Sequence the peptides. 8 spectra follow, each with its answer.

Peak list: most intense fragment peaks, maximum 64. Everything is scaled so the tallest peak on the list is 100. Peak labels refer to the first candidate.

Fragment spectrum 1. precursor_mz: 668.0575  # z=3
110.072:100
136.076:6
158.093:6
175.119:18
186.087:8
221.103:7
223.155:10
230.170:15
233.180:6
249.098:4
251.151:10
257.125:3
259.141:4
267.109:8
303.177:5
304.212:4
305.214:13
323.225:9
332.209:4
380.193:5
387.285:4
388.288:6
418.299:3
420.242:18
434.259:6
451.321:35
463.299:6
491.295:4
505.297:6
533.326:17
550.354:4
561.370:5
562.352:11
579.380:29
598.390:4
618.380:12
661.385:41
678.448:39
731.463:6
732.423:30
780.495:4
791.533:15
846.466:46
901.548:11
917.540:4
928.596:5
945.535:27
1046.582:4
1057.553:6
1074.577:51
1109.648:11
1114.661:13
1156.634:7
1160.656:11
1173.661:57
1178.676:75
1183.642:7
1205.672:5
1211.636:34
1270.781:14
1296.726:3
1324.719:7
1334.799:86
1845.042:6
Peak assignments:
* 451.321 = y1+ +K(+304.21)
* 579.380 = y2+ +Q
* 678.448 = y3+ +V
* 791.533 = y4+ +L
* 928.596 = y5+ +H
* 420.242 = b1+ +(+304.21)-D
* 533.326 = b2+ +L
* 661.385 = b3+ +Q
* 732.423 = b4+ +A
* 846.466 = b5+ +N
* 945.535 = b6+ +V
* 1074.577 = b7+ +E
* 1211.636 = b8+ +H
* 1324.719 = b9+ +L
* 561.370 = y2-H2O+
* 562.352 = y2-NH3+
* 1057.553 = b7-NH3+
* 917.540 = a6+
* 1046.582 = a7+
* 1183.642 = a8+
* 1296.726 = a9+
* 158.093 = internal AN-CO
* 186.087 = internal AN
* 223.155 = internal HL-CO
* 249.098 = internal EH-H2O
* 251.151 = internal HL
* 267.109 = internal EH
* 380.193 = internal EHL
* 110.072 = Imm-H
* 305.214 = tag ion
Best match: (+304.21)-DLQANVEHLVQK(+304.21)
ID confidence: secure, 99%
Mass error: +0.1 ppm

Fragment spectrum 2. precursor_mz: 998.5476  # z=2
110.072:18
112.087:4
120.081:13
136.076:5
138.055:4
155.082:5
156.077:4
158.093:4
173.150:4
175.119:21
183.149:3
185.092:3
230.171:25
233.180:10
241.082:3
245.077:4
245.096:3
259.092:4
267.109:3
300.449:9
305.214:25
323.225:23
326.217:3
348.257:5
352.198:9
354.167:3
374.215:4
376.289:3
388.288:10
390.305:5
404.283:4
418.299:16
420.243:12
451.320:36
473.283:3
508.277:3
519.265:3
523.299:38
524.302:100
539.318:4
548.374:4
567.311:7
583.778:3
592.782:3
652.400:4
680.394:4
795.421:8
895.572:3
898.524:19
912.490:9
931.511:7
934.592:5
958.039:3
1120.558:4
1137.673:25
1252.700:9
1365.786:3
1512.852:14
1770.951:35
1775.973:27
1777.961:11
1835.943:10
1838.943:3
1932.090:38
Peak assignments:
* 175.119 = y1+ +R
* 374.215 = y3+ +AQ
* 473.283 = y4+ +V
* 420.243 = b1+ +(+304.21)-D
* 567.311 = b2+ +F
* 680.394 = b3+ +I
* 795.421 = b4+ +D
* 158.093 = y1-NH3+
* 895.572 = y8-CH4SO+
* 1137.673 = y10-CH4SO+
* 1252.700 = y11-CH4SO+
* 1365.786 = y12-CH4SO+
* 1512.852 = y13-CH4SO+
* 1120.558 = b7-CH4SO+
* 539.318 = a2+
* 652.400 = a3+
* 112.087 = Imm-R-NH3
* 120.081 = Imm-F
* 305.214 = tag ion
Best match: (+304.21)-DFIDNQM(+15.99)LLLVAQR
ID confidence: probable, 90%
Mass error: +1.1 ppm

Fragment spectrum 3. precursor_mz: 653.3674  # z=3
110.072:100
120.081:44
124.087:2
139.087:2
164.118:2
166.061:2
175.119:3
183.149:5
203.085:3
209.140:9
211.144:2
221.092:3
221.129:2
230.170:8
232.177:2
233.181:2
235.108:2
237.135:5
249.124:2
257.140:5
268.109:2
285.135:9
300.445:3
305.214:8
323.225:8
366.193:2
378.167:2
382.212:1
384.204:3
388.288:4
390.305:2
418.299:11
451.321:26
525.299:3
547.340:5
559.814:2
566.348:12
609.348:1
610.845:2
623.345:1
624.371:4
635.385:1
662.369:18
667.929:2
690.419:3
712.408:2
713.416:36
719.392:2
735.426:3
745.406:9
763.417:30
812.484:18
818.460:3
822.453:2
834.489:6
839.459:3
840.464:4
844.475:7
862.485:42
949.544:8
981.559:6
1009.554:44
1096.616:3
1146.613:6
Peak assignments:
* 451.321 = y1+ +K(+304.21)
* 566.348 = y2+ +D
* 713.416 = y3+ +F
* 812.484 = y4+ +V
* 949.544 = y5+ +H
* 1096.616 = y6+ +F
* 418.299 = b1+ +(+304.21)-I
* 547.340 = b2+ +E
* 662.369 = b3+ +D
* 763.417 = b4+ +T
* 862.485 = b5+ +V
* 1009.554 = b6+ +F
* 1146.613 = b7+ +H
* 623.345 = b8++ +V
* 745.406 = b4-H2O+
* 844.475 = b5-H2O+
* 390.305 = a1+
* 735.426 = a4+
* 834.489 = a5+
* 981.559 = a6+
* 209.140 = internal HV-CO
* 237.135 = internal HV
* 257.140 = internal FH-CO
* 285.135 = internal FH
* 384.204 = internal VFH
* 110.072 = Imm-H
* 120.081 = Imm-F
* 305.214 = tag ion
Best match: (+304.21)-IEDTVFHVFDK(+304.21)
ID confidence: secure, 99%
Mass error: -0.1 ppm

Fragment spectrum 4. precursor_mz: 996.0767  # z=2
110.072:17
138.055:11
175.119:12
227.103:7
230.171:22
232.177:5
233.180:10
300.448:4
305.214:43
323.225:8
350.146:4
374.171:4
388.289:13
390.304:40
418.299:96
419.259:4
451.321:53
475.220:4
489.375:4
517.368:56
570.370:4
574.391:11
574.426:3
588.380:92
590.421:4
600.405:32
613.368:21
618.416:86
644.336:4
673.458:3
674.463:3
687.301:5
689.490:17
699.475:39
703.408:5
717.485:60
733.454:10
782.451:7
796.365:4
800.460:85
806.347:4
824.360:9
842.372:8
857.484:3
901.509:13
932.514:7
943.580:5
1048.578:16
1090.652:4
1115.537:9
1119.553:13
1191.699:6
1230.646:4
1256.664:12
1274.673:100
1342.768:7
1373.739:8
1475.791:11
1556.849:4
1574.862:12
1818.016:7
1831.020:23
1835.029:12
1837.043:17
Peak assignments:
* 451.321 = y1+ +K(+304.21)
* 588.380 = y2+ +H
* 703.408 = y3+ +D
* 800.460 = y4+ +P
* 901.509 = y5+ +T
* 1048.578 = y6+ +F
* 1274.673 = y8+ +PE
* 1373.739 = y9+ +V
* 418.299 = b1+ +(+304.21)-I
* 517.368 = b2+ +V
* 618.416 = b3+ +T
* 717.485 = b4+ +V
* 943.580 = b6+ +PE
* 1090.652 = b7+ +F
* 1191.699 = b8+ +T
* 570.370 = y2-H2O+
* 782.451 = y4-H2O+
* 1256.664 = y8-H2O+
* 600.405 = b3-H2O+
* 699.475 = b4-H2O+
* 390.304 = a1+
* 489.375 = a2+
* 590.421 = a3+
* 689.490 = a4+
* 227.103 = internal PE
* 350.146 = internal PDH
* 374.171 = internal PEF
* 475.220 = internal PEFT
* 687.301 = internal PEFTPD
* 110.072 = Imm-H
* 305.214 = tag ion
Best match: (+304.21)-IVTVPEFTPDHK(+304.21)
ID confidence: secure, 99%
Mass error: +0.2 ppm

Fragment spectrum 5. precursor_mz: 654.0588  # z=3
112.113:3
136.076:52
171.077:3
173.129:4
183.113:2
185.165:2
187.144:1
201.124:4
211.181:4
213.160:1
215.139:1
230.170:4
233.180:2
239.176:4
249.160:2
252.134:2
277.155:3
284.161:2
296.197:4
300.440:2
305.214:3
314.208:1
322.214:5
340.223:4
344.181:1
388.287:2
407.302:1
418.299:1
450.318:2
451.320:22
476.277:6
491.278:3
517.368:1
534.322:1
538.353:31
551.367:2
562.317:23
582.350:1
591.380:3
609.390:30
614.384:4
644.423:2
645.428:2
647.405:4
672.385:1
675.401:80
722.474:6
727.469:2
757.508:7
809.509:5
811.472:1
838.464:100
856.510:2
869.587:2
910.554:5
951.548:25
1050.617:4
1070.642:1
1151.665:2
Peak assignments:
* 451.320 = y1+ +K(+304.21)
* 538.353 = y2+ +S
* 609.390 = y3+ +A
* 722.474 = y4+ +L
* 809.509 = y5+ +S
* 910.554 = y6+ +T
* 491.278 = b2+ +(+304.21)-DA
* 562.317 = b3+ +A
* 675.401 = b4+ +I
* 838.464 = b5+ +Y
* 951.548 = b6+ +L
* 1050.617 = b7+ +V
* 1151.665 = b8+ +T
* 591.380 = y3-H2O+
* 296.197 = y3-H2O++
* 534.322 = a3+
* 647.405 = a4+
* 173.129 = internal VT-CO
* 183.113 = internal VT-H2O
* 185.165 = internal LV-CO
* 201.124 = internal VT
* 213.160 = internal LV
* 249.160 = internal IY-CO
* 277.155 = internal IY
* 314.208 = internal LVT
* 136.076 = Imm-Y
* 305.214 = tag ion
Best match: (+304.21)-DAAIYLVTSLASK(+304.21)
ID confidence: secure, 99%
Mass error: +0.4 ppm

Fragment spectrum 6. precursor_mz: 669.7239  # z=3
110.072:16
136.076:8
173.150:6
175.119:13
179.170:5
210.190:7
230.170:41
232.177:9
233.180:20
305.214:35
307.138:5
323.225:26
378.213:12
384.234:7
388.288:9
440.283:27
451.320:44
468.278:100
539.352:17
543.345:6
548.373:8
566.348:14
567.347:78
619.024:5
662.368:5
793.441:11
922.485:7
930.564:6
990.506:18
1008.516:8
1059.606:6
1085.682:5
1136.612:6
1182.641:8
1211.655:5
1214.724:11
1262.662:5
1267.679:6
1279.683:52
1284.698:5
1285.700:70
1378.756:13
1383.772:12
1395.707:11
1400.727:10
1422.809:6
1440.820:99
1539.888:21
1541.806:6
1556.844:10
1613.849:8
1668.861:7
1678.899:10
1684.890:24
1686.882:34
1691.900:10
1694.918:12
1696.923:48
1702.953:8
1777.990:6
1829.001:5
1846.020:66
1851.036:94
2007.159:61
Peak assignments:
* 451.320 = y1+ +K(+304.21)
* 566.348 = y2+ +D
* 1085.682 = y4+ +SK(+304.21)
* 543.345 = y4++
* 1214.724 = y5+ +E
* 1440.820 = y7+ +PE
* 1539.888 = y8+ +V
* 468.278 = b1+ +(+304.21)-Y
* 567.347 = b2+ +V
* 793.441 = b4+ +PE
* 922.485 = b5+ +E
* 1556.844 = b8+ +SK(+304.21)D
* 1422.809 = y7-H2O+
* 440.283 = a1+
* 539.352 = a2+
* 2007.159 = precursor+
* 990.506 = internal PEESK(+304.21)D
* 136.076 = Imm-Y
* 305.214 = tag ion
Best match: (+304.21)-YVPEESK(+304.21)DK(+304.21)
ID confidence: secure, 99%
Mass error: -0.4 ppm

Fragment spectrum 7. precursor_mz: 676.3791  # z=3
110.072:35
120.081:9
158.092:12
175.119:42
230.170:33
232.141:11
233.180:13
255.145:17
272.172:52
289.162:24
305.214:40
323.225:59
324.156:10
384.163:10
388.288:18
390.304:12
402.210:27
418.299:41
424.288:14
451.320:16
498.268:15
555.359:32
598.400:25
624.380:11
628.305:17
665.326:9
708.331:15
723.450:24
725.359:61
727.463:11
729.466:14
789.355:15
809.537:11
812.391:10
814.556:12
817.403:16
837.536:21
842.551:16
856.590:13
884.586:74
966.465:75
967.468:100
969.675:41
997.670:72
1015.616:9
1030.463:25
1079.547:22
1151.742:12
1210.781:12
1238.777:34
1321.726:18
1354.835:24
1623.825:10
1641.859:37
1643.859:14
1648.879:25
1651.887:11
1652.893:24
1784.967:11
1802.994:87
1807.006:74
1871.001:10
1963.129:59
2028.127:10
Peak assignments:
* 175.119 = y1+ +R
* 232.141 = y2+ +G
* 789.355 = y7+
* 1030.463 = y10+ +PGS
* 884.586 = b2+ +(+304.21)-FK(+304.21)
* 997.670 = b3+ +I
* 1151.742 = b5+ +PG
* 1238.777 = b6+ +S
* 158.092 = y1-NH3+
* 402.210 = y4-CH4SO+
* 628.305 = y6-CH4SO+
* 725.359 = y7-CH4SO+
* 812.391 = y8-CH4SO+
* 966.465 = y10-CH4SO+
* 1079.547 = y11-CH4SO+
* 424.288 = a1+
* 856.590 = a2+
* 969.675 = a3+
* 1210.781 = a6+
* 324.156 = internal PPE
* 120.081 = Imm-F
* 305.214 = tag ion
Best match: (+304.21)-FK(+304.21)IPGSPPESM(+15.99)GR
ID confidence: secure, 99%
Mass error: -0.6 ppm

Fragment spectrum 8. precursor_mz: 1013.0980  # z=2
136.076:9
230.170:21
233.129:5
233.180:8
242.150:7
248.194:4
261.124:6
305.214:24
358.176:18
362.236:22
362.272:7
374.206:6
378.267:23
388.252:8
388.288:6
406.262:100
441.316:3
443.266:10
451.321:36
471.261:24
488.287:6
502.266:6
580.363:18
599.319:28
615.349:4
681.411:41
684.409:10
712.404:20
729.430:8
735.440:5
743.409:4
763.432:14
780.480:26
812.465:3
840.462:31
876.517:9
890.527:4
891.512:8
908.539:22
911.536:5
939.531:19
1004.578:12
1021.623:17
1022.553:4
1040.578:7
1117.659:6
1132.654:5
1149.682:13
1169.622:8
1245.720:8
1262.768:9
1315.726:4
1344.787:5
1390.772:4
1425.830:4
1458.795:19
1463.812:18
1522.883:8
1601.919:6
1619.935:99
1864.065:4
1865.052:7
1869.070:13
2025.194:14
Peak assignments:
* 451.321 = y1+ +K(+304.21)
* 580.363 = y2+ +E
* 681.411 = y3+ +T
* 780.480 = y4+ +V
* 908.539 = y5+ +Q
* 1021.623 = y6+ +L
* 1149.682 = y7+ +Q
* 1262.768 = y8+ +L
* 1425.830 = y9+ +Y
* 1522.883 = y10+ +P
* 1619.935 = y11+ +P
* 406.262 = b1+ +(+304.21)-T
* 763.432 = b4+ +PPY
* 876.517 = b5+ +L
* 1004.578 = b6+ +Q
* 1117.659 = b7+ +L
* 1245.720 = b8+ +Q
* 1344.787 = b9+ +V
* 890.527 = y5-H2O+
* 891.512 = y5-NH3+
* 1132.654 = y7-NH3+
* 1601.919 = y11-H2O+
* 378.267 = a1+
* 735.440 = a4+
* 2025.194 = precursor+
* 233.129 = internal PY-CO
* 242.150 = internal LQ
* 261.124 = internal PY
* 358.176 = internal PPY
* 374.206 = internal PYL
* 471.261 = internal PPYL
* 502.266 = internal PYLQ
* 599.319 = internal PPYLQ
* 615.349 = internal PYLQL
* 712.404 = internal PPYLQL
* 743.409 = internal PYLQLQ
* 136.076 = Imm-Y
* 305.214 = tag ion
Best match: (+304.21)-TPPYLQLQVTEK(+304.21)
ID confidence: secure, 99%
Mass error: +0.6 ppm

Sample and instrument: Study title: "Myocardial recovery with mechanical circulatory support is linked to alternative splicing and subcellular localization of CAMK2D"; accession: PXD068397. The origin of the sample is Homo sapiens. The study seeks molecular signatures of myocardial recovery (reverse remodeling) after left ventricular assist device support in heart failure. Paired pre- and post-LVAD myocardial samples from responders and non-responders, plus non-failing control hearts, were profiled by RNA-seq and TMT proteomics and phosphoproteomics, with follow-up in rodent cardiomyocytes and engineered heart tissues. The digestion used trypsin. Instrument = Q Exactive HF-X. Multiply charged fragments may be listed at their singly charged m/z, since the data were charge-deconvoluted.